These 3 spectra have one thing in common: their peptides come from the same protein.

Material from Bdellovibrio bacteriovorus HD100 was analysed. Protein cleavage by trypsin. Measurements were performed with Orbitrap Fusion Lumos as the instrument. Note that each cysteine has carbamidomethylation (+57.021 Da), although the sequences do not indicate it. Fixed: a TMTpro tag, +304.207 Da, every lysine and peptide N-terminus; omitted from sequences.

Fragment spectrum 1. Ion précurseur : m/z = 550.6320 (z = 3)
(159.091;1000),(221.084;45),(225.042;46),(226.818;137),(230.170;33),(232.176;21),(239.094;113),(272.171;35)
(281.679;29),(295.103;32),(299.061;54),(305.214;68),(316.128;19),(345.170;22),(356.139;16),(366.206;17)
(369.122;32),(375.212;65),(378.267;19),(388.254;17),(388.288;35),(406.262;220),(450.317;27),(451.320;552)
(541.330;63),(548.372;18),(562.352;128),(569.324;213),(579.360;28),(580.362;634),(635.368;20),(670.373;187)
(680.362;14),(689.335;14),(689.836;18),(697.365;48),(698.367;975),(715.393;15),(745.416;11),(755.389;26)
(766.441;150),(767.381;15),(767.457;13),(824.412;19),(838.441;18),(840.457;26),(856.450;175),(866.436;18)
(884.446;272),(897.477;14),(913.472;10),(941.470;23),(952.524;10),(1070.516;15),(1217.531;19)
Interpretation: TYEWWEK
Chance of being right: 99%
Also possible: -
Assigned peaks:
  159.091 immonium W
  281.679 y2-H2O++
  305.214 cleaved tag
  316.128 internal EW
  375.212 y3-NH3++
  378.267 a1+
  406.262 b1+
  451.320 y1+
  541.330 a2+
  562.352 y2-H2O+
  569.324 b2+
  580.362 y2+
  670.373 a3+
  680.362 b3-H2O+
  698.367 b3+
  766.441 y3+
  856.450 a4+
  866.436 b4-H2O+
  884.446 b4+
  952.524 y4+
  1070.516 b5+

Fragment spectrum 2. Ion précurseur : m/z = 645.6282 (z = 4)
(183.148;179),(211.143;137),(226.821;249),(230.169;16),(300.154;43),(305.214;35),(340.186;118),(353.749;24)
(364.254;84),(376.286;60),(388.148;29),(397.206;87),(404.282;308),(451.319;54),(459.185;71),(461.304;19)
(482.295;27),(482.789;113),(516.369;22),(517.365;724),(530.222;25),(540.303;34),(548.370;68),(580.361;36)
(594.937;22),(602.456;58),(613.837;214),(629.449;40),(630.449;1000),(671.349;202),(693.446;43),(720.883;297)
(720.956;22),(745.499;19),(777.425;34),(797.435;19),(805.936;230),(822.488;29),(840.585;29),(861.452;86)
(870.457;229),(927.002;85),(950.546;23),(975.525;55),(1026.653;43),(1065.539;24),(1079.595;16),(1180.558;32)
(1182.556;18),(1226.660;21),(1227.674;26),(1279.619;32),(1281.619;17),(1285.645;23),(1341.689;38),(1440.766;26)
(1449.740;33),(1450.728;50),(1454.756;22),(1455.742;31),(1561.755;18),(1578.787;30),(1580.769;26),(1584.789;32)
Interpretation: VIIPLEGLVDFDEEVKR
Chance of being right: 99%
Also possible: -
Assigned peaks:
  183.148 internal IP-CO
  211.143 internal IP
  300.154 internal LEG
  305.214 cleaved tag
  340.186 internal PLE
  353.749 y3++
  376.286 a1+
  397.206 internal PLEG
  404.282 b1+
  482.789 y5++
  517.365 b2+
  540.303 y6++
  602.456 a3+
  613.837 y7++
  630.449 b3+
  671.349 y8++
  720.883 y9++
  777.425 y10++
  805.936 y11++
  840.585 b5+
  861.452 y12-H2O++
  870.457 y12++
  927.002 y13++
  975.525 y14++
  1026.653 b7+
  1079.595 y6+
  1226.660 y7+
  1227.674 y7+ iso1
  1341.689 y8+
  1440.766 y9+

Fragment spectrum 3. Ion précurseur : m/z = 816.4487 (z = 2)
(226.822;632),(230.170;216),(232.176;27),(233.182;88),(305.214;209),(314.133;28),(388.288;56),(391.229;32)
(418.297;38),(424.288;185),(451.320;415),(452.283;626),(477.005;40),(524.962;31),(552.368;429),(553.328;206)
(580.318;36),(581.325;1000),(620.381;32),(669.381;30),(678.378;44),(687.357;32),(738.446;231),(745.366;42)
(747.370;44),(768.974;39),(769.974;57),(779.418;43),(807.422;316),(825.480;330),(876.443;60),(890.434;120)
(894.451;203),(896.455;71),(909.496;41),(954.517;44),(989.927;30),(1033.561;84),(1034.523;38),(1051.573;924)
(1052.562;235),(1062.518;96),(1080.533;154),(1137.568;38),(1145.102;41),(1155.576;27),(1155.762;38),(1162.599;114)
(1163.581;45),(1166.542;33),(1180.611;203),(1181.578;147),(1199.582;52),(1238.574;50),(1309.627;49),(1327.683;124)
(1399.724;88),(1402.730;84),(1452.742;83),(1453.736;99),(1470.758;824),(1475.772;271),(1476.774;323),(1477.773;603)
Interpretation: FEPESWTK
Chance of being right: 99%
Also possible: -
Assigned peaks:
  305.214 cleaved tag
  314.133 internal PES
  424.288 a1+
  451.320 y1+
  452.283 b1+
  552.368 y2+
  553.328 a2+
  581.325 b2+
  678.378 b3+
  738.446 y3+
  807.422 b4+
  825.480 y4+
  876.443 b5-H2O+
  894.451 b5+
  954.517 y5+
  1033.561 y6-H2O+
  1051.573 y6+
  1062.518 b6-H2O+
  1080.533 b6+
  1162.599 y7-H2O+
  1180.611 y7+
  1181.578 b7+

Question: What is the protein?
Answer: Valine--tRNA ligase (valS, Q6MQK8).

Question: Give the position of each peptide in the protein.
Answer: TYEWWEK (20-26), FEPESWTK (385-392), VIIPLEGLVDFDEEVKR (820-836).

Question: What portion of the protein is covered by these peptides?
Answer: covered=32; length=894 residues; coverage=4%